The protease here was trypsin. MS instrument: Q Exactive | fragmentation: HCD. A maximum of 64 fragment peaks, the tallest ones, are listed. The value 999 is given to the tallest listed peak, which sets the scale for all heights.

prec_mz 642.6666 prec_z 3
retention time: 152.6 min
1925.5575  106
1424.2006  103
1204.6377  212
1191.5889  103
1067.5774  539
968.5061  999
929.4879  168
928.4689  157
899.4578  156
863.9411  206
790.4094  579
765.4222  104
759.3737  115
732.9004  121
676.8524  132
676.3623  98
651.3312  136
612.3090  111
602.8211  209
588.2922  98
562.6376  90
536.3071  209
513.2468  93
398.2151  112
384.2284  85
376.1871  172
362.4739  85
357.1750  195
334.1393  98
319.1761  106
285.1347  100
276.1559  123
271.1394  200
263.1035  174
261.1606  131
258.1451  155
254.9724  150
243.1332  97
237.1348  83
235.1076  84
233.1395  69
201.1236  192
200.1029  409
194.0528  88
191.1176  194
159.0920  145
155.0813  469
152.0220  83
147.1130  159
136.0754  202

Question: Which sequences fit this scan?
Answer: {"AGAFDLFHVGFLDFLEK": 0.99}

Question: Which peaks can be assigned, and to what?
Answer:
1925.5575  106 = ?
1424.2006  103 = ?
1204.6377  212 = y10
1191.5889  103 = ?
1067.5774  539 = y9
968.5061  999 = y8
929.4879  168 = ?
928.4689  157 = ?
899.4578  156 = y15++
863.9411  206 = y14++
790.4094  579 = y13++
765.4222  104 = ?
759.3737  115 = ?
732.9004  121 = y12++
676.8524  132 = ?
676.3623  98 = y11++
651.3312  136 = y5
612.3090  111 = ?
602.8211  209 = y10++
588.2922  98 = ?
562.6376  90 = ?
536.3071  209 = y4
513.2468  93 = internal-DLFH
398.2151  112 = internal-LFH
384.2284  85 = ?
376.1871  172 = internal-FDL
362.4739  85 = ?
357.1750  195 = ?
334.1393  98 = internal-AFD
319.1761  106 = ?
285.1347  100 = internal-FH
276.1559  123 = y2
271.1394  200 = ?
263.1035  174 = internal-FD
261.1606  131 = internal-LF
258.1451  155 = y2-H2O
254.9724  150 = ?
243.1332  97 = internal-LE
237.1348  83 = internal-HV
235.1076  84 = internal-FD-CO
233.1395  69 = ?
201.1236  192 = ?
200.1029  409 = b3
194.0528  88 = ?
191.1176  194 = ?
159.0920  145 = ?
155.0813  469 = ?
152.0220  83 = ?
147.1130  159 = y1
136.0754  202 = ?

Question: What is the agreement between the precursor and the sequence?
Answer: Theory gives m/z 642.6647; the error is then +2.9 ppm.

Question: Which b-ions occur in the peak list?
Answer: b3.

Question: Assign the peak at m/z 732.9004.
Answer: The signal at m/z 732.9004 corresponds to y12++, namely the last 12 residues (LFHVGFLDFLEK), charge 2+.